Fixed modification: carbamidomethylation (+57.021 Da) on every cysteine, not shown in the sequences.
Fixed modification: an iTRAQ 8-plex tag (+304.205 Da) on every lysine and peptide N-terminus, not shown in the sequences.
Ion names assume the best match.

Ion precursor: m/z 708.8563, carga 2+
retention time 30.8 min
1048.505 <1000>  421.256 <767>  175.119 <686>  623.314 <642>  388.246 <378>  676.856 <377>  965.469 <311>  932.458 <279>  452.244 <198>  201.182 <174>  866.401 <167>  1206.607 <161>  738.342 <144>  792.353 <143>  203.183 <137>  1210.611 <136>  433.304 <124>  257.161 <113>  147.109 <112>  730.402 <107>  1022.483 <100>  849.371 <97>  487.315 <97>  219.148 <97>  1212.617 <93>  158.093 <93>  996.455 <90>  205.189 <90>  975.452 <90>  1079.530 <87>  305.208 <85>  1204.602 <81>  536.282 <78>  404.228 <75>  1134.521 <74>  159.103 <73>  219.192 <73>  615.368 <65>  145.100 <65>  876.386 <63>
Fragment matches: 175.119 y1 +R, 421.256 y3 +FV, 536.282 y4 +D, 623.314 y5 +S, 738.342 y6 +D, 866.401 y7 +Q, 965.469 y8 +V, 452.244 b1 +M[+15.9949], 996.455 b6, 158.093 y1-NH3, 257.161 y2-NH3, 404.228 y3-NH3, 849.371 y7-NH3, 487.315 b2-CH4SO, 730.402 b4-CH4SO, 932.458 b6-CH4SO, 1079.530 b7-CH4SO, 676.856 prec-CH4SO^2
Peptide matches:
1. M[+15.9949]VQDSDFVR	99%
Chemical formula: C53[13C]7H97N16[15N]O20S
Calculated monoisotopic mass: 1415.7022 Da
Mass error: -2.9 ppm
Intensity explained: 56%

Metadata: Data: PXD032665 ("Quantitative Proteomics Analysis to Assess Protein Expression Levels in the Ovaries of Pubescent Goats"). The biological source of the sample is Capra hircus. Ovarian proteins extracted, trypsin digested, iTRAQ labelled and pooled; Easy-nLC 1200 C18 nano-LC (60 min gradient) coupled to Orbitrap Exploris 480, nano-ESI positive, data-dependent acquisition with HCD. Protein cleavage by trypsin.